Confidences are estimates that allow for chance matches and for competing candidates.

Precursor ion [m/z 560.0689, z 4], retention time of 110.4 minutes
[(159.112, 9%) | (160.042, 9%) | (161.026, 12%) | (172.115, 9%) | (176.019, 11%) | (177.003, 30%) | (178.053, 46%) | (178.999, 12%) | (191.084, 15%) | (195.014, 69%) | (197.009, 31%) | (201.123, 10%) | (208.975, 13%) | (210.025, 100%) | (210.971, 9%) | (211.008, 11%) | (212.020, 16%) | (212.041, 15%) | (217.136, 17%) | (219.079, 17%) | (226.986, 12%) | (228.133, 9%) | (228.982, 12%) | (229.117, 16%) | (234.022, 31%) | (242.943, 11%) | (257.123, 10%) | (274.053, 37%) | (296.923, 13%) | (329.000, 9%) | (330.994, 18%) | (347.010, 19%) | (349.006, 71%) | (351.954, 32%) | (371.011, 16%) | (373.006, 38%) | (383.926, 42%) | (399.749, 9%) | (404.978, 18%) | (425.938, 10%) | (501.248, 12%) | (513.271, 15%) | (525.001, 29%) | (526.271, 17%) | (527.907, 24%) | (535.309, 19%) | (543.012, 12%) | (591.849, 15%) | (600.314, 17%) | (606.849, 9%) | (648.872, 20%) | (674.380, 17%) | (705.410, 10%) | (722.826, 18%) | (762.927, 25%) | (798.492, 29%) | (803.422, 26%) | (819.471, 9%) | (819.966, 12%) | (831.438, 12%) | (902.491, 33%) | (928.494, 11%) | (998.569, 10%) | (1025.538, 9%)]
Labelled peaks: 798.492 y7, 399.749 y7++, 998.569 y9, 535.309 y10++, 591.849 y11++, 648.872 y12++, 705.410 y13++, 762.927 y14++, 819.471 y15++, 501.248 b5, 600.314 b6, 217.136 a2, 819.966 y15++ isotope
Possible identities: {"MIAGQVLDINLAAEPKVNRGK": 0.90}
Modifications: none
Chemical formula: C97H169N29O29S
Precursor error: +4.6 ppm
Observed mass: 2236.246 Da

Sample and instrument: Species listed for the study: Homo sapiens and Mus musculus. Peptides were generated by digestion with trypsin. The measurements were made on Q Exactive.